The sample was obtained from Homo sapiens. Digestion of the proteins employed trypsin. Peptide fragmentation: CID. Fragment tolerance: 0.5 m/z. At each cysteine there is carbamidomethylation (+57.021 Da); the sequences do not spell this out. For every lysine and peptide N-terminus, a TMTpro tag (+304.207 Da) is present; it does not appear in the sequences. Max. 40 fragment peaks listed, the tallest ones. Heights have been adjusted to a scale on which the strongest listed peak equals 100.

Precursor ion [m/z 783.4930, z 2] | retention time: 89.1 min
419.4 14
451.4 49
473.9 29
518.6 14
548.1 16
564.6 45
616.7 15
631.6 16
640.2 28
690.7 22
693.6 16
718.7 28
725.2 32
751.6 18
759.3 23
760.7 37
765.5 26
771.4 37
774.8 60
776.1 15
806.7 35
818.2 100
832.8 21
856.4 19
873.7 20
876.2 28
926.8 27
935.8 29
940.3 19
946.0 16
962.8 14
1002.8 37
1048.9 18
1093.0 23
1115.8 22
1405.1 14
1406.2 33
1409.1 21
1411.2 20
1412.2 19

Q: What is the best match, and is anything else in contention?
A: NVLELEIK
Match confidence: near certain, 99%
Competing matches: none found

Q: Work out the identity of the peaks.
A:
mz,ion
419.4,b1
451.4,y1
518.6,b2
564.6,y2
631.6,b3
693.6,y3
760.7,b4
774.8,parent-H2O++
806.7,y4
873.7,b5
935.8,y5
1002.8,b6
1048.9,y6
1115.8,b7

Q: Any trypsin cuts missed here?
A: No missed sites.

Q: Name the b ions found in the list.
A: b1, b2, b3, b4, b5, b6 and b7.

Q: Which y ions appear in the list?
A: y1, y2, y3, y4, y5 and y6.

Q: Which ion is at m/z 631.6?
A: Ion: b3. m/z: 631.6. Corresponds to the first 3 residues (NVL), charge 1+.